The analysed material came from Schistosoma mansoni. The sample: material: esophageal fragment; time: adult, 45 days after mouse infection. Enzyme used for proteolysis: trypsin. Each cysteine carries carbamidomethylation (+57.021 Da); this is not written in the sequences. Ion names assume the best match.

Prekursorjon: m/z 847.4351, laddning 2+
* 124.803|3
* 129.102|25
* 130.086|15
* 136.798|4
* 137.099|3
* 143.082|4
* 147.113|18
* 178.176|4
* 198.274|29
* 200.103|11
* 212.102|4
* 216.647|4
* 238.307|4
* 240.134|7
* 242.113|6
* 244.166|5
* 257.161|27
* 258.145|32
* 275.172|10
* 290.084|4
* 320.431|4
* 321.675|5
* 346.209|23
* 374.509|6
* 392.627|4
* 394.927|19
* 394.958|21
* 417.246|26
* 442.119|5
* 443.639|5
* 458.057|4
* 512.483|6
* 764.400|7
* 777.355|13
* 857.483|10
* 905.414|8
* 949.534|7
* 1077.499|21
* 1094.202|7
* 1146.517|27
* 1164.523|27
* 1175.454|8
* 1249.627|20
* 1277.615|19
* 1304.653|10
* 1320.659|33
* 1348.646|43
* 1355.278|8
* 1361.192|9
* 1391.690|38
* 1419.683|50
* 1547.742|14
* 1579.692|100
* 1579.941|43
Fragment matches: y1+ +K 147.113, y2+ +Q 275.172, y3+ +A 346.209, y4+ +A 417.246, b7+ 777.355, b8+ +Q 905.414, b10+ +TA 1077.499, b11+ +S 1164.523, b12+ +L 1277.615, b13+ +A 1348.646, b14+ +A 1419.683, b15+ +Q 1547.742, y1-H2O+ 129.102, y1-NH3+ 130.086, y2-H2O+ 257.161, y2-NH3+ 258.145, b11-H2O+ 1146.517, a12+ 1249.627, a13+ 1320.659, a14+ 1391.690
Match: RATEMSTQTASLAAQK [99%]
Mods: none; Error: +5.4 ppm; Intensity explained: 56%; Cleavages seen: 8 of 15; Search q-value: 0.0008